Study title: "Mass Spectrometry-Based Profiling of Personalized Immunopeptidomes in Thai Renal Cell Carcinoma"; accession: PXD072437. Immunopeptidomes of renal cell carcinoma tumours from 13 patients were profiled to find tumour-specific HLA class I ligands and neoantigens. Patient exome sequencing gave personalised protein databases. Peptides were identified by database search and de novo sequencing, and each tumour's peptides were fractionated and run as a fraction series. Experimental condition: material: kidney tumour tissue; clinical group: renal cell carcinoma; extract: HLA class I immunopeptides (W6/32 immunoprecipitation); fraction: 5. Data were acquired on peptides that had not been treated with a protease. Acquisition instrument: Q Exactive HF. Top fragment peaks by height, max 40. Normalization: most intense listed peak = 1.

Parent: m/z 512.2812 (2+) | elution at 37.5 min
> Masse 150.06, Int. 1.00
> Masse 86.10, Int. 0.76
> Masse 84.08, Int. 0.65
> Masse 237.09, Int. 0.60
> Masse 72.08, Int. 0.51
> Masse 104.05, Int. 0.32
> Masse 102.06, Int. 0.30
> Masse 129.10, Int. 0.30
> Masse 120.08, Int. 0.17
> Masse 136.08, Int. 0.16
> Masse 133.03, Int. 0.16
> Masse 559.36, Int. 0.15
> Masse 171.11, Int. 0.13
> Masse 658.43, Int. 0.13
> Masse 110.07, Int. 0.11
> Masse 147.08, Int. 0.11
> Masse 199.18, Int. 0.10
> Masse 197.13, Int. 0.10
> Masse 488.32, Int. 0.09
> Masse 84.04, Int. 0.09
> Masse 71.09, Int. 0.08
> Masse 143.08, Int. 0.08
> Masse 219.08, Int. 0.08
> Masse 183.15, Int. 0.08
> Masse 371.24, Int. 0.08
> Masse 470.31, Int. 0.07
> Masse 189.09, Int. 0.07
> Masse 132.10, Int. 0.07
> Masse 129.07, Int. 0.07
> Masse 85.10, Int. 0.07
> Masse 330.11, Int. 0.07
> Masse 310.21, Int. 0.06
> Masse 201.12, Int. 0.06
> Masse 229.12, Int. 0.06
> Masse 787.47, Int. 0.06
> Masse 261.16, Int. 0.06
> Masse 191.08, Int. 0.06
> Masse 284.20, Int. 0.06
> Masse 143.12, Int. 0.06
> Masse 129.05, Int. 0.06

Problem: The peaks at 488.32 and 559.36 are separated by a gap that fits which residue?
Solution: The interval measures 71.04 and matches alanine (A), residue mass 71.04.

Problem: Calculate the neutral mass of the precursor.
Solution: It comes to 1022.548 Da, via (m/z − 1.00728) × 2.

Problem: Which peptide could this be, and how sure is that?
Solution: KFLVAVESM
Confidence: near certain, 99%
Also possible: none found

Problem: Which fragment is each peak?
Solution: 150.06 -> y1; 237.09 -> y2; 488.32 -> b4; 559.36 -> b5; 658.43 -> b6; 787.47 -> b7; 219.08 -> y2-H2O; 371.24 -> b3-H2O; 470.31 -> b4-H2O; 143.12 -> internal-VA-CO; 171.11 -> internal-VA; 201.12 -> internal-VE-CO; 229.12 -> internal-VE; 261.16 -> internal-FL; 284.20 -> internal-LVA; 72.08 -> V immonium; 84.04 -> E-H2O immonium; 84.08 -> K-NH3 immonium; 86.10 -> L/I immonium; 102.06 -> E immonium; 104.05 -> M immonium; 120.08 -> F immonium